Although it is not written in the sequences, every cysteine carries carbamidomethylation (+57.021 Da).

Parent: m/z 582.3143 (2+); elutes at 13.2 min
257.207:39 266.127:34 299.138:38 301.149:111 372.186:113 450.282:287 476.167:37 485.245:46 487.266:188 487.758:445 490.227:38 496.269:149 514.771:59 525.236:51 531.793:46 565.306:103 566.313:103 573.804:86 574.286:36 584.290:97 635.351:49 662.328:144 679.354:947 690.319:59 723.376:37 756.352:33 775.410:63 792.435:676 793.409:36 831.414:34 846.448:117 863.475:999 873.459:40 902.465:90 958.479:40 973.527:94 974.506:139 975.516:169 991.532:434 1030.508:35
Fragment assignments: 450.282 is y3; 565.306 is y4; 679.354 is y5; 792.435 is y6; 863.475 is y7; 991.532 is y8; 496.269 is y8²⁺; 531.793 is y9²⁺; 301.149 is b3; 372.186 is b4; 662.328 is y5-NH3; 775.410 is y6-NH3; 846.448 is y7-NH3; 973.527 is y8-H2O; 974.506 is y8-NH3; 487.266 is y8-H2O²⁺; 487.758 is y8-NH3²⁺; 573.804 is precursor-NH3²⁺; 490.227 is int. INDF; 975.516 is y8-NH3+i
Best candidate: TAQAINDFKR
Assignment confidence: very strong, 99%
Modifications: none; Molecular formula: C50H82N16O16; Calculated mass: 1162.6095 Da; Intensity explained: 84%; Cleavages seen: 7 of 9; Precursor neutral mass: 1162.614 Da

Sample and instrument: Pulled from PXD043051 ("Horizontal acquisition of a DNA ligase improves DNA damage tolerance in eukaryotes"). Taxon: Adineta vaga. Sample conditions: material: whole animal soluble protein extract. Cleavage enzyme: trypsin. For these measurements the instrument was timsTOF Pro.